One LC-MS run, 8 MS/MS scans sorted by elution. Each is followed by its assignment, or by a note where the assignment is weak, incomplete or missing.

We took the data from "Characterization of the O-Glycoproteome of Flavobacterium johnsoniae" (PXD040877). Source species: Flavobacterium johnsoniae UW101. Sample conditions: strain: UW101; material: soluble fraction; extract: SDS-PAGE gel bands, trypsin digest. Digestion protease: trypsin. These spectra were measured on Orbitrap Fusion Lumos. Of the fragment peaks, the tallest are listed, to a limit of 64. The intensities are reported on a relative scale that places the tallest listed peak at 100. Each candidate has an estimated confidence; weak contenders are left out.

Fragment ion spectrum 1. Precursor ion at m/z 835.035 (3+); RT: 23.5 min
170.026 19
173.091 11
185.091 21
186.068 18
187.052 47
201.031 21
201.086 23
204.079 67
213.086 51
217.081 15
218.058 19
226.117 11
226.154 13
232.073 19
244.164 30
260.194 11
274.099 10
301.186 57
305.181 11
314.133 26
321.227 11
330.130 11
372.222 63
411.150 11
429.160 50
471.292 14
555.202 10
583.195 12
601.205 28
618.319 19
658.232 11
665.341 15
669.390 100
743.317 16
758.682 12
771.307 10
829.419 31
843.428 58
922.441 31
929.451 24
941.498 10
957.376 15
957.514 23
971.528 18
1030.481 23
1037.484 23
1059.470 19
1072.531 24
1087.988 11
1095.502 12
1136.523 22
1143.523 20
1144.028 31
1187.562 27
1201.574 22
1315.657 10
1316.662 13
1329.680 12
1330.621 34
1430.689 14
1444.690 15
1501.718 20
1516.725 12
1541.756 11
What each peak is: 244.164 = y(2); 301.186 = y(3); 372.222 = y(4); 471.292 = y(5); 669.390 = y(7); 829.419 = y(8); 957.514 = y(9); 1072.531 = y(10); 1201.574 = y(11); 1329.680 = y(12); 665.341 = y(12)^2; 1444.690 = y(13); 843.428 = y(16)^2; 929.451 = y(18)^2; 1037.484 = y(20)^2; 1143.523 = y(22)^2; 218.058 = b(2); 226.154 = y(2)-18; 957.376 = b(18)-18^2; 226.117 = AGP internal; 274.099 = TDG internal; 314.133 = PDT internal; 429.160 = PDTD internal; 601.205 = PDTDGD internal; 1144.028 = y(22)^2 13C
Proposed sequence: GC(+57.02)PDTDGDGIADKD(+14.02)DKC(+57.02)PTVAGPK (30%); GC(+57.02)PDTDGDGIADK(+14.02)DDKC(+57.02)PTVAGPK (15%); GC(+57.02)PDTD(+14.02)GDGIADKDDKC(+57.02)PTVAGPK (10%); GC(+57.02)PDTDGDGIAD(+14.02)KDDKC(+57.02)PTVAGPK (10%)
Localization is not certain.

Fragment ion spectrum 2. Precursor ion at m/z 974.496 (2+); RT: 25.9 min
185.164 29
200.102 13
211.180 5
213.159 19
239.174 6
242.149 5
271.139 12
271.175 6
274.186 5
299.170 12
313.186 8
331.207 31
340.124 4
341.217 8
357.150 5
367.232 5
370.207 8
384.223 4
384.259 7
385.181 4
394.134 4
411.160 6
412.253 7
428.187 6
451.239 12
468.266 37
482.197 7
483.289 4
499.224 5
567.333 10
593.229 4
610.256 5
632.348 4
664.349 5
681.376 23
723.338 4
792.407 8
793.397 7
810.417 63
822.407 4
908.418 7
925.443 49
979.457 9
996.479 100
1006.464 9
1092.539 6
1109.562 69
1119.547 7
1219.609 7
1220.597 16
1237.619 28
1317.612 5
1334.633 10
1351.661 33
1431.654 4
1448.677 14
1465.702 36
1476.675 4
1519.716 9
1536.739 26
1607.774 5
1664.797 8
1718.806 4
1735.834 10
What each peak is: 274.186 = y(2); 331.207 = y(3); 468.266 = y(4); 567.333 = y(5); 681.376 = y(6); 810.417 = y(7); 925.443 = y(8); 996.479 = y(9); 1109.562 = y(10); 1237.619 = y(11); 1351.661 = y(12); 1465.702 = y(13); 1536.739 = y(14); 1607.774 = y(15); 1664.797 = y(16); 1735.834 = y(17); 213.159 = b(2); 341.217 = b(4); 412.253 = b(5); 483.289 = b(6); 451.239 = y(4)-17; 664.349 = y(6)-17; 792.407 = y(7)-18; 793.397 = y(7)-17; 908.418 = y(8)-17; 979.457 = y(9)-17; 1092.539 = y(10)-17; 1219.609 = y(11)-18; 1220.597 = y(11)-17; 1334.633 = y(12)-17; 1448.677 = y(13)-17; 1519.716 = y(14)-17; 1718.806 = y(17)-17; 822.407 = b(9)-17; 185.164 = a(2); 384.259 = a(5); 200.102 = AGA internal; 242.149 = QL internal; 271.139 = AGAA internal; 313.186 = QLA internal; 357.150 = NNQ internal; 428.187 = ANNQ internal
Proposed sequence: VIAGAANNQLADENVHGAR(+28.03) (85%)
Source protein: Leucine dehydrogenase (Fjoh_2201, A5FHT8); Residues the ladder does not order: V1-I2, A18-R19

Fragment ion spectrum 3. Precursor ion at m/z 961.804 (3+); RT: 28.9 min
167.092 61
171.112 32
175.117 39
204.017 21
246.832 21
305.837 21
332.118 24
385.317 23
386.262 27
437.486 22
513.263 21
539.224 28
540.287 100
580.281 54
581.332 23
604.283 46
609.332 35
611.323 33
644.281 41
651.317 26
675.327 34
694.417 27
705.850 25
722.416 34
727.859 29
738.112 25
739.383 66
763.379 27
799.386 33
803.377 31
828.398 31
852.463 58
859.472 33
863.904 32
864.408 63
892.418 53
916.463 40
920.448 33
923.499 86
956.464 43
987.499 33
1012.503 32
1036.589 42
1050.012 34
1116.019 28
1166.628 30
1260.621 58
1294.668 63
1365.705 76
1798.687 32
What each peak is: 175.117 = y(1); 604.283 = y(6); 675.327 = y(7); 803.377 = y(8); 916.463 = y(9); 987.499 = y(10); 171.112 = b(2); 609.332 = b(6); 722.416 = b(7); 859.472 = b(8); 1260.621 = b(12); 727.859 = b(13)^2; 763.379 = b(14)^2; 892.418 = b(16)^2; 540.287 = y(6)-64; 611.323 = y(7)-64; 739.383 = y(8)-64; 852.463 = y(9)-64; 923.499 = y(10)-64; 1036.589 = y(11)-64; 1294.668 = y(13)-64; 1365.705 = y(14)-64; 694.417 = a(7)
Proposed sequence: GILSTHLHSEGQH(+57.02)AEELALQAPGM(+15.99)GAR (50%); GILSTHLHSEGQH(+57.02)AEELALQAP(+15.99)GMGAR (20%)
Localization is not certain.

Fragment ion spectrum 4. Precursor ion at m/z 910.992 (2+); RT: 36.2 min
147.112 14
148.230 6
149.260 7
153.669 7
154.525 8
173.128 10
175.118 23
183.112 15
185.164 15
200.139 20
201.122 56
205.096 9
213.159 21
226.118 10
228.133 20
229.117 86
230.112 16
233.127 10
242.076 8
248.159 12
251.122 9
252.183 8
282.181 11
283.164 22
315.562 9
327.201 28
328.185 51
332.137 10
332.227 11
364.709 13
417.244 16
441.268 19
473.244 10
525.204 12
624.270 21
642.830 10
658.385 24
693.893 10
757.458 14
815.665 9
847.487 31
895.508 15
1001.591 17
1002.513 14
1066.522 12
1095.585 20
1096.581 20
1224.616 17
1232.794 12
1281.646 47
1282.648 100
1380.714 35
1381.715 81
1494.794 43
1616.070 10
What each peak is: 175.118 = y(1); 417.244 = y(3); 658.385 = y(5); 757.458 = y(6); 1095.585 = y(9); 1224.616 = y(10); 1281.646 = y(11); 1380.714 = y(12); 229.117 = b(2); 328.185 = b(3); 441.268 = b(4); 201.122 = a(2); 1096.581 = y(9) 13C
Proposed sequence: N(+0.98)LVIVGENSHVQIIER (95%)
Source protein: FeS assembly protein SufD (Fjoh_1180, A5FKQ4); Residues the ladder does not order: N1-L2, N8-H10, Q12-I13, I14-E15

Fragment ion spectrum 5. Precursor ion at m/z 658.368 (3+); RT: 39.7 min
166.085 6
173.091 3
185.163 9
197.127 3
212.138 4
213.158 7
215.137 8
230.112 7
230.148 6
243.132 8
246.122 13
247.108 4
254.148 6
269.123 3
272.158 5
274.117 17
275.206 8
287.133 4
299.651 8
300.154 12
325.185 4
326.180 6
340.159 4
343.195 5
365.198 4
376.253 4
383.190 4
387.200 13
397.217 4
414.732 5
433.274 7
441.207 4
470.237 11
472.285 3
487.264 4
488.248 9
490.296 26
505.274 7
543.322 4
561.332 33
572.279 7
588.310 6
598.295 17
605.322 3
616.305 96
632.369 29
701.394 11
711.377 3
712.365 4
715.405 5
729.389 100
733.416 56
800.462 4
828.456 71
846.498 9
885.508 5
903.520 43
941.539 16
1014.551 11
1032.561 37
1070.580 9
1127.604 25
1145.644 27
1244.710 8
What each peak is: 275.206 = y(2); 376.253 = y(3); 433.274 = y(4); 490.296 = y(5); 561.332 = y(6); 632.369 = y(7); 733.416 = y(8); 846.498 = y(9); 903.520 = y(10); 1032.561 = y(11); 1145.644 = y(12); 1244.710 = y(13); 488.248 = b(4); 616.305 = b(5); 729.389 = b(6); 828.456 = b(7); 941.539 = b(8); 1070.580 = b(9); 1127.604 = b(10); 472.285 = y(5)-18; 543.322 = y(6)-18; 715.405 = y(8)-18; 885.508 = y(10)-18; 1014.551 = y(11)-18; 274.117 = b(2)-18; 387.200 = b(3)-18; 470.237 = b(4)-18; 598.295 = b(5)-18; 711.377 = b(6)-18; 712.365 = b(6)-17; 588.310 = a(5); 701.394 = a(6); 800.462 = a(7); 173.091 = TA internal; 185.163 = IV-28 internal; 197.127 = LT(-18.01) internal; 212.138 = TK-18 internal; 213.158 = IV internal; 215.137 = IT internal; 230.148 = TK internal; 243.132 = IE internal; 254.148 = GIT-18 internal; 272.158 = GIT internal; 287.133 = AGGT internal; 300.154 = IEG internal; 325.185 = LT(-18.01)Q internal; 343.195 = GITA internal
Proposed sequence: QYLT(-18.01)QIVIEGITAAGGTKK (75%)

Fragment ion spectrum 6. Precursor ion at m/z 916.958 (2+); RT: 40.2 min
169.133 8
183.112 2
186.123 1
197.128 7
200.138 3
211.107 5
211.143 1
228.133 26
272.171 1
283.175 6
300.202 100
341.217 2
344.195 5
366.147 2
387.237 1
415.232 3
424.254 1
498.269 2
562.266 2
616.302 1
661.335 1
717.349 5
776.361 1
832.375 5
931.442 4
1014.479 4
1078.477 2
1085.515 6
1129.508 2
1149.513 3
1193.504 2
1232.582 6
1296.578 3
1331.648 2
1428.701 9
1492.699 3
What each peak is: 300.202 = y(2); 415.232 = y(3); 616.302 = y(5); 717.349 = y(6); 832.375 = y(7); 931.442 = y(8); 1078.477 = y(9); 1149.513 = y(10); 1296.578 = y(11); 1492.699 = y(13); 228.133 = b(2); 341.217 = b(3); 1331.648 = b(12); 186.123 = y(1)-17; 283.175 = y(2)-17; 1014.479 = y(9)-64; 1085.515 = y(10)-64; 1232.582 = y(11)-64; 1428.701 = y(13)-64; 211.107 = b(2)-17; 200.138 = a(2); 169.133 = PV-28 internal; 197.128 = PV internal; 211.143 = IP internal; 344.195 = PVF internal; 366.147 = FAM(+15.99) internal; 424.254 = NIPV internal; 562.266 = PVFAM(+15.99) internal; 661.335 = PVFAM(+15.99)V internal
Proposed sequence: LNIPVFAM(+15.99)VDTNSDPR(+28.03) (90%)
Source protein: Small ribosomal subunit protein uS2 (rpsB, A5FJG9); Residues the ladder does not order: L1-N2, P4-V5, P15-R16

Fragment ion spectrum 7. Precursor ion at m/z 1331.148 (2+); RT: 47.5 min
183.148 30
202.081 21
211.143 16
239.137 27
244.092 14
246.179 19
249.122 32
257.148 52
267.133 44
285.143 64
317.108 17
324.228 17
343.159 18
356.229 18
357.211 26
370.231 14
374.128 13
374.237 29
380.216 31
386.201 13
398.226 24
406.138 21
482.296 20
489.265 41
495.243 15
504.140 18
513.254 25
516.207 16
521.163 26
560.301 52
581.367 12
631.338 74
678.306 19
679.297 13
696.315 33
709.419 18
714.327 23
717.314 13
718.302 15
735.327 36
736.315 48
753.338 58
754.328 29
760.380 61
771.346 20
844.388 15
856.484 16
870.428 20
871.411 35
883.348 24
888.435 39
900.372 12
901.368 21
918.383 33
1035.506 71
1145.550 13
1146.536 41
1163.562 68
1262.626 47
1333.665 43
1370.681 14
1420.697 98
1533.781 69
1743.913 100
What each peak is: 246.179 = y(2); 374.237 = y(3); 489.265 = y(4); 560.301 = y(5); 631.338 = y(6); 760.380 = y(7); 888.435 = y(8); 1035.506 = y(9); 1163.562 = y(10); 1262.626 = y(11); 1333.665 = y(12); 1420.697 = y(13); 1533.781 = y(14); 1743.913 = y(16); 285.143 = b(2); 398.226 = b(3); 513.254 = b(4); 714.327 = b(6); 771.346 = b(7); 918.383 = b(8); 356.229 = y(3)-18; 357.211 = y(3)-17; 870.428 = y(8)-18; 871.411 = y(8)-17; 1145.550 = y(10)-18; 1146.536 = y(10)-17; 267.133 = b(2)-18; 380.216 = b(3)-18; 495.243 = b(4)-18; 696.315 = b(6)-18; 753.338 = b(7)-18; 754.328 = b(7)-17; 900.372 = b(8)-18; 257.148 = a(2); 370.231 = a(3); 183.148 = PI-28 internal; 202.081 = NS internal; 211.143 = PI internal; 244.092 = DQ internal; 317.108 = DNS internal; 324.228 = PIL internal; 343.159 = IDN internal; 374.128 = DNSG internal; 386.201 = SAVQ internal; 406.138 = NSGM(+15.99) internal; 482.296 = PILSA internal
Proposed sequence: (+42.01)-ELIDNSGM(+15.99)PILSAVQFQEAADQVK (60%)

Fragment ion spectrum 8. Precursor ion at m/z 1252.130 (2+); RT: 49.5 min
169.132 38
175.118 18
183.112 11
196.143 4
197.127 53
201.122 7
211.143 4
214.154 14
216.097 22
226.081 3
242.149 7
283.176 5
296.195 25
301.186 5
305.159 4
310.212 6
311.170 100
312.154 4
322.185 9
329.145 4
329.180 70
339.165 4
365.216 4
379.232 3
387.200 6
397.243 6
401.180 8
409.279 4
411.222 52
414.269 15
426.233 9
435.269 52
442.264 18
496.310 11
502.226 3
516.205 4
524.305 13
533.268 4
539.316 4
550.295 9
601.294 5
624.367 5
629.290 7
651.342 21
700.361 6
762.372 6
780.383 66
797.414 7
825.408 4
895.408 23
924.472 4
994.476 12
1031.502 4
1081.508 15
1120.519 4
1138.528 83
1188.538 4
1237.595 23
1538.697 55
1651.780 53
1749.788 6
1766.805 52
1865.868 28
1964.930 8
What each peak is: 175.118 = y(1); 322.185 = y(2); 435.269 = y(3); 550.295 = y(4); 651.342 = y(5); 780.383 = y(6); 895.408 = y(7); 994.476 = y(8); 1081.508 = y(9); 1138.528 = y(10); 1237.595 = y(11); 1538.697 = y(14); 1651.780 = y(15); 1766.805 = y(16); 1865.868 = y(17); 1964.930 = y(18); 1031.502 = y(19)^2; 201.122 = b(2); 329.180 = b(3); 442.264 = b(4); 539.316 = b(5); 305.159 = y(2)-17; 533.268 = y(4)-17; 762.372 = y(6)-18; 1120.519 = y(10)-18; 1749.788 = y(16)-17; 183.112 = b(2)-18; 311.170 = b(3)-18; 312.154 = b(3)-17; 301.186 = a(3); 414.269 = a(4); 169.132 = PV-28 internal; 197.127 = PV internal; 211.143 = IP internal; 214.154 = QI-28 internal; 216.097 = SQ internal; 242.149 = QI internal; 296.195 = PVV internal; 310.212 = IPV internal; 401.180 = N(-17.03)GFV internal; 409.279 = IPVV internal; 411.222 = PVVD internal; 426.233 = SQIP internal; 524.305 = PVVDI internal
Proposed sequence: ISQIPVVDIN(-17.03)GFVGSVDETDLFR (70%)